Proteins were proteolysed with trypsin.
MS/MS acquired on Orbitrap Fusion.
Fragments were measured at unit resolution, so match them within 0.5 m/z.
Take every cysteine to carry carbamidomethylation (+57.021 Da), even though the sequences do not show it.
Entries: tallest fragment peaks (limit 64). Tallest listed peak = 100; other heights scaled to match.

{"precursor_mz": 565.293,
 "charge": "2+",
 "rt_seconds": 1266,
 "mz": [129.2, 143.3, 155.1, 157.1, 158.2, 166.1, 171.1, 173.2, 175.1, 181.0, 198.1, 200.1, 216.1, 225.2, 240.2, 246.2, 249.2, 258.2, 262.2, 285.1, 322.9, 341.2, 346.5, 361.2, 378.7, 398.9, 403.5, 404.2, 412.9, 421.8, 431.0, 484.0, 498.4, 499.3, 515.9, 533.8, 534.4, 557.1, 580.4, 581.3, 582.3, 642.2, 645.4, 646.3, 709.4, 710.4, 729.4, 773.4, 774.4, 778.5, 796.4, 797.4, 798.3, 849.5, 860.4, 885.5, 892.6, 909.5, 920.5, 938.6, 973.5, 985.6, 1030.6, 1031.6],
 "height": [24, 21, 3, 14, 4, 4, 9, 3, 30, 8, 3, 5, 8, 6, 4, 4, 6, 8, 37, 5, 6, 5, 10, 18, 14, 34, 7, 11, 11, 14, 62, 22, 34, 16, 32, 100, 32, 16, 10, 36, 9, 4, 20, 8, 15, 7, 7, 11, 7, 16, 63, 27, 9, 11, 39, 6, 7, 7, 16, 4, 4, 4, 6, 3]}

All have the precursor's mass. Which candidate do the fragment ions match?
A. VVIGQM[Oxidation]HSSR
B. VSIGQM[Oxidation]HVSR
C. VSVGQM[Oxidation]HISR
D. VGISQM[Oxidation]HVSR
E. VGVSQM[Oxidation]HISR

VGISQM[Oxidation]HVSR, candidate D.

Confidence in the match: confident
Ion assignments: 129.2 a2, 157.1 b2, 175.1 y1, 262.2 y2, 361.2 y3, 421.8 y7-H2O++, 431.0 y7++, 498.4 y4, 515.9 y9++, 645.4 y5, 646.3 y5 iso1, 773.4 y6, 774.4 y6 iso1, 860.4 y7, 938.6 b9-NH3, 973.5 y8, 1030.6 y9, 1031.6 y9 iso1